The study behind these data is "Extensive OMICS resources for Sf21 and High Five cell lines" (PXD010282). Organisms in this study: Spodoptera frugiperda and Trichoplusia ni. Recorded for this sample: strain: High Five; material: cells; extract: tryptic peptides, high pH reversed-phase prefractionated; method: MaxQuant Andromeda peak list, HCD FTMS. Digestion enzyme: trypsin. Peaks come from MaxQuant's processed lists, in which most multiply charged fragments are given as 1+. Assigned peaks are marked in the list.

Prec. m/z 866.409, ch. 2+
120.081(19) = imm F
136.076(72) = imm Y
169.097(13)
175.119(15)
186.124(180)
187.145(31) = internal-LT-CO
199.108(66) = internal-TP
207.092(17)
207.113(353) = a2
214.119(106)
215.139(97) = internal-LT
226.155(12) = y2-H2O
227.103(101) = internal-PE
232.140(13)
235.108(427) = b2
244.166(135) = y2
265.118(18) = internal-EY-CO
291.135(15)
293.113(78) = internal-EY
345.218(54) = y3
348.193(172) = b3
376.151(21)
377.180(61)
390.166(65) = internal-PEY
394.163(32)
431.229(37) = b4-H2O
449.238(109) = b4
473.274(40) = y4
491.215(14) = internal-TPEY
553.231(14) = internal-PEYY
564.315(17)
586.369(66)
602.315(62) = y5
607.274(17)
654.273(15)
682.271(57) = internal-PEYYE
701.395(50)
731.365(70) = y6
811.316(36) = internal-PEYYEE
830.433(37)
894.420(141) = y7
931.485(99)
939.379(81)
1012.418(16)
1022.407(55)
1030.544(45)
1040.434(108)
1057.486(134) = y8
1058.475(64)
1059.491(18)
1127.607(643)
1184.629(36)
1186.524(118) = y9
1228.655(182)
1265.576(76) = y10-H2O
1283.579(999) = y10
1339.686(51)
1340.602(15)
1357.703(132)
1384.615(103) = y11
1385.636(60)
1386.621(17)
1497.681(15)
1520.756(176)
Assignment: SFLTPEYYEEQTPK
Posterior probability: 0.99
Mods: none | Calculated monoisotopic mass: 1730.8039 Da | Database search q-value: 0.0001